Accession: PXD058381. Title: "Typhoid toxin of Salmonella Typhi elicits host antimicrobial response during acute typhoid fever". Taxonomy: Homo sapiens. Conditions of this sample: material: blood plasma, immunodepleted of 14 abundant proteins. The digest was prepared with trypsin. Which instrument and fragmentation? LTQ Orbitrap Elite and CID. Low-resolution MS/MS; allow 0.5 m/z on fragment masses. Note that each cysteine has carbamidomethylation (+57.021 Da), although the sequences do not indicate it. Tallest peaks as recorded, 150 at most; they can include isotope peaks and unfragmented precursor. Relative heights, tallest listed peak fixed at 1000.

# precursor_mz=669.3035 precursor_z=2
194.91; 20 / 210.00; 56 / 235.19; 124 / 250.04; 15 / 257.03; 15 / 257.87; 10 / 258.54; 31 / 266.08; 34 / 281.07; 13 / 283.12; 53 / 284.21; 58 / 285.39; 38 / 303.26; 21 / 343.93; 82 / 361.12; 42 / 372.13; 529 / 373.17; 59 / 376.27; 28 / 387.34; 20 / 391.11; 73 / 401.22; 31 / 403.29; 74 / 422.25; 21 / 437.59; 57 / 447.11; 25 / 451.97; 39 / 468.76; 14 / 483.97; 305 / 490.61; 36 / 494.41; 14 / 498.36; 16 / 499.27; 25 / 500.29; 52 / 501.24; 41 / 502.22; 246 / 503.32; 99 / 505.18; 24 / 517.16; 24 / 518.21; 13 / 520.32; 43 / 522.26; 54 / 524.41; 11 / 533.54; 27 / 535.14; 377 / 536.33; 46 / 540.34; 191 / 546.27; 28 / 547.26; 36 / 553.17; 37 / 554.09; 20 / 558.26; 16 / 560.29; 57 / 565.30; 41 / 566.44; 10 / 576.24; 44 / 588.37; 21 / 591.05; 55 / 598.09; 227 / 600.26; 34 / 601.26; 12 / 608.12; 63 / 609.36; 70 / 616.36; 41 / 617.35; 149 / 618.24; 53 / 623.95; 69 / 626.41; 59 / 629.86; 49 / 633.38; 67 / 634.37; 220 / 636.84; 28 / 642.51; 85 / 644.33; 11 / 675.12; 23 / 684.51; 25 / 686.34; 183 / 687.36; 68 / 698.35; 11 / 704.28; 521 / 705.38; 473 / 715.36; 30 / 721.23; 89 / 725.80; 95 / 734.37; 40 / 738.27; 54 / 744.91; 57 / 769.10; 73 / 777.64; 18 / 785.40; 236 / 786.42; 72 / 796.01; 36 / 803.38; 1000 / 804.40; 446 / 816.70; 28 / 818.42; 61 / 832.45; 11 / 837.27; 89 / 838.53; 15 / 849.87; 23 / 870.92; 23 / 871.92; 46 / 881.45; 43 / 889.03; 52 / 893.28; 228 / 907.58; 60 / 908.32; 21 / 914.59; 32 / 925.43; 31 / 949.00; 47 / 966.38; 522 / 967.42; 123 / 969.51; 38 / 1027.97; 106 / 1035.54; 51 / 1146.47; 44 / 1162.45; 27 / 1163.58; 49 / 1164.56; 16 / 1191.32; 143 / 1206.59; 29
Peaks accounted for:
803.38 y7
372.13 b3
966.38 y8
704.28 y6
804.40 y7 iso1
535.14 b4
483.97 y8++
502.22 y4
785.40 y7-H2O
598.09 y10++
634.37 b5
540.34 y9++
686.34 y6-H2O
617.35 y5
1191.32 b10
967.42 y8 iso1
503.32 y4 iso1
721.23 b6
687.36 y6-H2O iso1
373.17 b3 iso1
284.21 y2
618.24 y5 iso1
536.33 b4 iso1
600.26 y5-NH3
266.08 y2-H2O
517.16 b4-H2O
601.26 y5-NH3 iso1
Best match: (fo)-DDLYVSDAFHK (confidence 0.90)
Mods: formylation on the N-terminus | Elemental formula: C60H84N14O21 | Calculated monoisotopic mass: 1336.5935 Da | Precursor mass error: -0.8 ppm | Matched intensity: 58% | Backbone bonds with an ion: 9 of 10 | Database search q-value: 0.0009 | Protein match: Antithrombin-III (SERPINC1, P01008) | Location: 392-402 | Organism: Homo sapiens | Order not fixed by the main ion series: A8-F9